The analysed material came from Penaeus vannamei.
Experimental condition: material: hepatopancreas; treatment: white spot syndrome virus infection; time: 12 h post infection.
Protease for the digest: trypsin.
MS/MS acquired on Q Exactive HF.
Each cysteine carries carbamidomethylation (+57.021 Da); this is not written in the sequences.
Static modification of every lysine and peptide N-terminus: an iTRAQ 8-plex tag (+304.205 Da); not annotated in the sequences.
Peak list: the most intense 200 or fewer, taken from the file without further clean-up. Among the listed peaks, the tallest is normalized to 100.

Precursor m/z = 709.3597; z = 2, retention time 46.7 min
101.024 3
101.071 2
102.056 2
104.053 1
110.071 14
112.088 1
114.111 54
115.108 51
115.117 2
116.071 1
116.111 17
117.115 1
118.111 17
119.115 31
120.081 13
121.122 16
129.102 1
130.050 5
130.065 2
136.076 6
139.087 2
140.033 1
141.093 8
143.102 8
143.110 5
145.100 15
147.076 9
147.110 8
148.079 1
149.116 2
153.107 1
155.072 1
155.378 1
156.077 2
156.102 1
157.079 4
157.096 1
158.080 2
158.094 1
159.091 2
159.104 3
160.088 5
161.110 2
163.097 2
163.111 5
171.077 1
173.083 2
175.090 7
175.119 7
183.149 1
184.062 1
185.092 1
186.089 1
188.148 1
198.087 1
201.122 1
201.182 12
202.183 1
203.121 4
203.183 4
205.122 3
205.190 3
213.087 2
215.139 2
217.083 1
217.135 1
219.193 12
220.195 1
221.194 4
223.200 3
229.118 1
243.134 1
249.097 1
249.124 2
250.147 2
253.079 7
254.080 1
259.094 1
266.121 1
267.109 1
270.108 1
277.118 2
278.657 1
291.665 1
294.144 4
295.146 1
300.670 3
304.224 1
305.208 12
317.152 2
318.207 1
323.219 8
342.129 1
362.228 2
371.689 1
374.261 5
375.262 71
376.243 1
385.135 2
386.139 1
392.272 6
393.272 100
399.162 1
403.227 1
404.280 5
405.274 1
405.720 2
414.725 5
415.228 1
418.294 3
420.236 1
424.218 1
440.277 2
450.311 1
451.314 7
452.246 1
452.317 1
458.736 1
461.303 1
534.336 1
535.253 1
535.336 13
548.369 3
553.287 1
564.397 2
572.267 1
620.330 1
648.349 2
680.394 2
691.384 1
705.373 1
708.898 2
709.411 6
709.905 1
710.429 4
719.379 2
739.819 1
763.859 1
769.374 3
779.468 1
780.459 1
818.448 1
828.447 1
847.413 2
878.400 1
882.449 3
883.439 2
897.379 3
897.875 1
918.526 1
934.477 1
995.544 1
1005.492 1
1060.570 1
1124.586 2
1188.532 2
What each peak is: 147.076 y1 +Q, 294.144 y2 +F, 452.246 b1 +M(+15.99), 553.287 b2 +T, 769.374 b4 +SE, 882.449 b5 +L, 995.544 b6 +L, 1124.586 b7 +E, 130.050 y1-NH3, 277.118 y2-NH3, 847.413 y7-H2O, 705.373 b4-CH4SO, 101.071 imm Q, 102.056 imm E, 104.053 imm M, 114.111 reporter, 115.108 reporter, 115.117 reporter, 116.111 reporter, 117.115 reporter, 118.111 reporter, 119.115 reporter, 121.122 reporter, 148.079 y1 iso1, 295.146 y2 iso1
Possible identities:
  M(+15.99)TSELLEFQ, 75%